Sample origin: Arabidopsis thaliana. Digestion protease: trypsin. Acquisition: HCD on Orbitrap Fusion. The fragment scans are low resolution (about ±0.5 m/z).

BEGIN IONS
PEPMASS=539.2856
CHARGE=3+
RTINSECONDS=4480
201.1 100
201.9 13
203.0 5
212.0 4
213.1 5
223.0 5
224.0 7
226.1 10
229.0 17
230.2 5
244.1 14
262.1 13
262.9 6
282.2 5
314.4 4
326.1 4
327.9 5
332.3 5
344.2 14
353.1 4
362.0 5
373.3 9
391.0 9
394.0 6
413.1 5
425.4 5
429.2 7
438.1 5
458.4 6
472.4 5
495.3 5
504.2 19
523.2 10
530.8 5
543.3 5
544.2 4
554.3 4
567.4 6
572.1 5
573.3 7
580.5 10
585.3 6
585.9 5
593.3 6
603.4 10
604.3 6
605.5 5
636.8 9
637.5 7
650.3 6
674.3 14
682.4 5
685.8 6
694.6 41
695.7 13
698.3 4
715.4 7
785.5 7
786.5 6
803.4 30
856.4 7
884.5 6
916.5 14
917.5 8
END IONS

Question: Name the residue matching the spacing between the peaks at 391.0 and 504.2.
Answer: Taking the difference yields 113.2, in agreement with leucine or isoleucine (L/I), residue mass 113.1.

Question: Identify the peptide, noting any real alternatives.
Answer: DIDLDKIEAVLEDK
Confidence: 99%

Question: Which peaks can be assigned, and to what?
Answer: a2 = 201.1, b2 = 229.0, y2-H2O = 244.1, y2 = 262.1, b3-H2O = 326.1, b3 = 344.2, y3-H2O = 373.3, y3 = 391.0, y4 = 504.2, y9++ = 523.2, b5-H2O = 554.3, y10++ = 580.5, y5-H2O = 585.3, y5 = 603.4, y11++ = 636.8, y6 = 674.3, y12++ = 694.6, y7 = 803.4, y8 = 916.5, y8 13C = 917.5